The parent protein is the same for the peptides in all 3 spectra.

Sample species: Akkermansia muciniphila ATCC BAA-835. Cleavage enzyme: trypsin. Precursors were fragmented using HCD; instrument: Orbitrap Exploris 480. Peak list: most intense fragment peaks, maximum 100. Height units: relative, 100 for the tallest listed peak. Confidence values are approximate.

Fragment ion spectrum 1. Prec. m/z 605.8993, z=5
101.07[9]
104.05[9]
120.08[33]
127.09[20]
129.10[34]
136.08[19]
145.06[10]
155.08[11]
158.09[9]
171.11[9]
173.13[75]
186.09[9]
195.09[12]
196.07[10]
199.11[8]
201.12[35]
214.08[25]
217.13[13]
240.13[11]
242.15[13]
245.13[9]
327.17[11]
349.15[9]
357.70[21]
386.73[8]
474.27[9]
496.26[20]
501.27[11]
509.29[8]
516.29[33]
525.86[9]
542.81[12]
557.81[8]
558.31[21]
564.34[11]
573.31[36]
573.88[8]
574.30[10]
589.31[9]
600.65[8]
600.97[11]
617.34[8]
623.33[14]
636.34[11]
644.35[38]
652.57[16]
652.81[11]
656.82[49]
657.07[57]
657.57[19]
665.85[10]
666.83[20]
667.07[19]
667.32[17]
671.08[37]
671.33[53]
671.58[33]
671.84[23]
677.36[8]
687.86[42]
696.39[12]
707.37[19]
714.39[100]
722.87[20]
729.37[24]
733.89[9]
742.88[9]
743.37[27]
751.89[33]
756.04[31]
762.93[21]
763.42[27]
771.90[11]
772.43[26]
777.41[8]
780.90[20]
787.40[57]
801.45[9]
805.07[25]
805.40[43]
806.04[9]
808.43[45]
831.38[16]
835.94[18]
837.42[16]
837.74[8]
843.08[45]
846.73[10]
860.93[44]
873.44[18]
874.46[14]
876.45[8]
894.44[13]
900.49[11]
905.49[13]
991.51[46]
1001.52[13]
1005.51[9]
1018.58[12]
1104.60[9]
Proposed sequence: GSSLGPNFDEDHVKEAEEALQKAGINNR [0.99]
Ion assignments: imm. Q (101.07), imm. F (120.08), b2 (145.06), y1-NH3 (158.09), b3-H2O (214.08), internal-AGI (242.15), b4-H2O (327.17), y7^2 (386.73), y4 (516.29), y10^2 (542.81), y5 (573.31), y17^3 (636.34), y6 (644.35), y13^2 (707.37), y20^3 (756.04), y14^2 (771.90), y7 (772.43), y21^3 (805.07), y15^2 (835.94), y22^3 (843.08), y24^3 (894.44), y8 (900.49)

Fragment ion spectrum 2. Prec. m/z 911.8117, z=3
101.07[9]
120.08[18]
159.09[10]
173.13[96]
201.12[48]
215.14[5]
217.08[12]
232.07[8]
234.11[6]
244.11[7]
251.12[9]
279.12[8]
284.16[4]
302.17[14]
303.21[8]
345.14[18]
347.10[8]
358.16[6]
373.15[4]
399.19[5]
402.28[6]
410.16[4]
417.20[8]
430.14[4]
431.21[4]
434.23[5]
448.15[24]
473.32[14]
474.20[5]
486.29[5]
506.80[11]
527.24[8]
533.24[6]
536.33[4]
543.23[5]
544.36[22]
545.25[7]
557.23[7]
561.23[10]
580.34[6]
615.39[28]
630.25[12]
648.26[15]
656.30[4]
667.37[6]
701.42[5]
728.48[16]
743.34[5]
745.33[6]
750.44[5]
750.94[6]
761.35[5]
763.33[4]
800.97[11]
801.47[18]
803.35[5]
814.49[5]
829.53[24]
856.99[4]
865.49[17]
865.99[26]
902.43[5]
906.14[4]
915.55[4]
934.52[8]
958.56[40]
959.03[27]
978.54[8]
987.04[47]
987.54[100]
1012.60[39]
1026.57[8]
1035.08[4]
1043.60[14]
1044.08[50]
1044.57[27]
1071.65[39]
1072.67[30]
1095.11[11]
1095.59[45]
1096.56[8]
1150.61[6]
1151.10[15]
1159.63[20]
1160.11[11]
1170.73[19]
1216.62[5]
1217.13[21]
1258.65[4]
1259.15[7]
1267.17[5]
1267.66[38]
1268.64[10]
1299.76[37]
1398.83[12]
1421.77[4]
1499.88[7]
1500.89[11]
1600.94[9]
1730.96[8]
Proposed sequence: SITDQCIGWETTVEVLETLAAAVRK [0.99]
Ion assignments: imm. Q (101.07), imm. W (159.09), a2 (173.13), b2 (201.12), internal-IT (215.14), internal-TD (217.08), internal-QC (232.07), internal-GW (244.11), b3-H2O (284.16), b3 (302.17), y2 (303.21), internal-TDQ (345.14), internal-DQC (347.10), internal-GWE (373.15), b4-H2O (399.19), y3 (402.28), b4 (417.20), internal-ETTV (431.21), internal-TDQC (448.15), y4 (473.32), internal-GWET (474.20), b5-H2O (527.24), y10^2 (536.33), y5 (544.36), b5 (545.25), y6 (615.39), b6-H2O (630.25), b6 (648.26), y7 (728.48), b7-H2O (743.34), y14^2 (750.44), y14^2 M+1 (750.94), b7 (761.35), y15^2 (800.97), y15^2 M+1 (801.47), y8 (829.53), y16^2 (865.49), y16^2 M+1 (865.99), precursor-NH3^3 (906.14), y9 (958.56), y18^2 (987.04), y18^2 M+1 (987.54), y10 (1071.65), y21-NH3^2 (1150.61), y21-NH3^2 M+1 (1151.10), y11 (1170.73), y22^2 (1216.62), y23-NH3^2 (1258.65), y23-NH3^2 M+1 (1259.15), y12 (1299.76), y13 (1398.83), y14 (1499.88), y14 M+1 (1500.89)

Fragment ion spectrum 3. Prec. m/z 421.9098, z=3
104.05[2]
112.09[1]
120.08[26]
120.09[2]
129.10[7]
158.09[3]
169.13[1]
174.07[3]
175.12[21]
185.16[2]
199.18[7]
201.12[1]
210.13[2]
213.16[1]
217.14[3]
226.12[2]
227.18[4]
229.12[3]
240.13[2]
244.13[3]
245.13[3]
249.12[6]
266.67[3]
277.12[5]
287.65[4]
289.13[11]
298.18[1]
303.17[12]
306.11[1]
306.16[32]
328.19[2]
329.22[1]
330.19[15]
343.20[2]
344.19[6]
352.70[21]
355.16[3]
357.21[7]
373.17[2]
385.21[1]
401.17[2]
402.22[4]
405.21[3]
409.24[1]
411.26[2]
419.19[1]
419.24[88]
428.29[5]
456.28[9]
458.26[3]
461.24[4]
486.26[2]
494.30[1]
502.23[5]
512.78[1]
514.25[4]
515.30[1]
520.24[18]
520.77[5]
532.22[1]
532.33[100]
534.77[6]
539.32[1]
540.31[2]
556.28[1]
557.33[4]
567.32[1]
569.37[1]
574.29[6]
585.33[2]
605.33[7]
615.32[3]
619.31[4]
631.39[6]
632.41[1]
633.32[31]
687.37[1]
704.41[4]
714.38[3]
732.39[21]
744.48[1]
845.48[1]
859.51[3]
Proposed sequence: FEKDLVIIMR [0.99]
Ion assignments: imm. M (104.05), imm. R-NH3 (112.09), imm. F (120.08), y1-NH3 (158.09), y1 (175.12), internal-LV-CO (185.16), internal-II-CO (199.18), internal-DL-CO (201.12), y3^2 (210.13), internal-LV (213.16), internal-IM-CO (217.14), internal-II (227.18), internal-DL (229.12), internal-KD (244.13), internal-IM (245.13), a2 (249.12), y4^2 (266.67), b2 (277.12), y2-NH3 (289.13), y2 (306.16), internal-DLV (328.19), internal-EKD-H2O (355.16), internal-KDL (357.21), internal-EKD (373.17), y3-NH3 (402.22), b3 (405.21), y3 (419.24), internal-KDLV (456.28), internal-EKDL (486.26), y8^2 (494.30), b4-H2O (502.23), y4-NH3 (515.30), b4 (520.24), y4 (532.33), a5 (605.33), b5-H2O (615.32), y5 (631.39), b5 (633.32), b6-H2O (714.38), b6 (732.39), y6 (744.48), b7 (845.48), y7 (859.51)

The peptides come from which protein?
Phospho-2-dehydro-3-deoxyheptonate aldolase (Amuc_0744, B2UQ45).

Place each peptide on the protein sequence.
FEKDLVIIMR (84-93), GSSLGPNFDEDHVKEAEEALQKAGINNR (236-263), SITDQCIGWETTVEVLETLAAAVRK (323-347).

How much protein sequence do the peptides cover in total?
They cover 63 of 355 residues (18%).